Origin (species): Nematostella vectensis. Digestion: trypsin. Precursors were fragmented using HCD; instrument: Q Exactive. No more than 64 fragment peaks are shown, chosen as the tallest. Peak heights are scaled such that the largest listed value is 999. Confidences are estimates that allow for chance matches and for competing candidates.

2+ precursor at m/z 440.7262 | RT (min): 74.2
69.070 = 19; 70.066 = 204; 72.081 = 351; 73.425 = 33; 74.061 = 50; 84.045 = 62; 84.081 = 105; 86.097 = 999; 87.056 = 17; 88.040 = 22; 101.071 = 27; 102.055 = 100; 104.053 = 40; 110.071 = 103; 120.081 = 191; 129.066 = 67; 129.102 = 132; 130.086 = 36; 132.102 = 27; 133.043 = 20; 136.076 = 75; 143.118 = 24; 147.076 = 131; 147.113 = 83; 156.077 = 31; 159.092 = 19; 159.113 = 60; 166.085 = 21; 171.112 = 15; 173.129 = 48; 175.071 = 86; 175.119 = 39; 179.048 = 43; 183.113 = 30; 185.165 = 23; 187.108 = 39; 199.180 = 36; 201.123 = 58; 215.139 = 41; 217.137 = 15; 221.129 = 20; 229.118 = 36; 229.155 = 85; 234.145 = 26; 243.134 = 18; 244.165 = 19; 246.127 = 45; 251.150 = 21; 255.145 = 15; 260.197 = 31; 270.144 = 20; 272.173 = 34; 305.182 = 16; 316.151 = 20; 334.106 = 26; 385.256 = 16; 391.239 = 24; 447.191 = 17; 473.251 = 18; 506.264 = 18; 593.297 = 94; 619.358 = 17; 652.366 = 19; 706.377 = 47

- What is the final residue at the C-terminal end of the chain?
  The residue is lysine (K).

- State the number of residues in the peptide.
  Its length is 8 residues.

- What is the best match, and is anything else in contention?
  SSLSDMLK [very strong, 99%]

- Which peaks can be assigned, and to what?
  [(84.081, "imm K-NH3"), (86.097, "imm L/I"), (88.040, "imm D"), (104.053, "imm M"), (129.102, "y1-H2O"), (130.086, "y1-NH3"), (147.076, "a2"), (147.113, "y1"), (175.071, "b2"), (260.197, "y2"), (270.144, "b3-H2O"), (316.151, "int. LSD"), (334.106, "int. SDM"), (391.239, "y3"), (447.191, "int. LSDM"), (506.264, "y4"), (593.297, "y5"), (706.377, "y6")]

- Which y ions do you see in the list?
  y1, y2, y3, y4, y5 and y6.